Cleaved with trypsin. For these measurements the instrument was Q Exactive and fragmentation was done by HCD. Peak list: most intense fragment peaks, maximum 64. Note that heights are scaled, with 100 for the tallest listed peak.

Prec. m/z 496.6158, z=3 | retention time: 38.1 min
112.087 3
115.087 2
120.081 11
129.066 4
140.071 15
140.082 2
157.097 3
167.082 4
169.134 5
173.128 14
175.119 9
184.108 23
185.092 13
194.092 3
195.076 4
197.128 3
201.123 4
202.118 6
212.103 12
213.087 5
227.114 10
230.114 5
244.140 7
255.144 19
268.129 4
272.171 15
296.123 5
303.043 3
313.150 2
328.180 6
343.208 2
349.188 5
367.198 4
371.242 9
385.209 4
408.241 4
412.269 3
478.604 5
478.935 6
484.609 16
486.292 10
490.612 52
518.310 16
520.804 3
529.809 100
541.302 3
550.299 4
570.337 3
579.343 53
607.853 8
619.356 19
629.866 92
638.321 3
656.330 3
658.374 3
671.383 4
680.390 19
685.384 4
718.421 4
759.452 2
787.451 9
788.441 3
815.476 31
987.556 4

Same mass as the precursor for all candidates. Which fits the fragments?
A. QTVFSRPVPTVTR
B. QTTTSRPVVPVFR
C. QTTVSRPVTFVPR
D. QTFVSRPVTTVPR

Candidate C.

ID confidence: 0.99
Fragment ions: 529.809 y9^2 | 629.866 y11^2 | 579.343 y10^2 | 490.612 prec-H2O^3 | 815.476 y7 | 619.356 y5 | 255.144 y2-NH3 | 680.390 y12^2 | 518.310 y4 | 272.171 y2 | 173.128 internal TV-CO | 212.103 b2-H2O | 120.081 imm. F | 486.292 y8^2 | 175.119 y1 | 371.242 y3 | 244.140 internal SR | 202.118 a2 | 328.180 b6-H2O^2 | 213.087 b2-NH3 | 230.114 b2 | 169.134 internal PV-CO | 201.123 internal TV | 408.241 y7^2 | 671.383 y12-H2O^2 | 718.421 y6 | 550.299 b10-H2O^2 | 570.337 y10-H2O^2 | 520.804 y9-H2O^2 | 656.330 b6-NH3 | 112.087 imm. R-NH3 | 197.128 internal PV | 343.208 internal VSR | 313.150 b3-H2O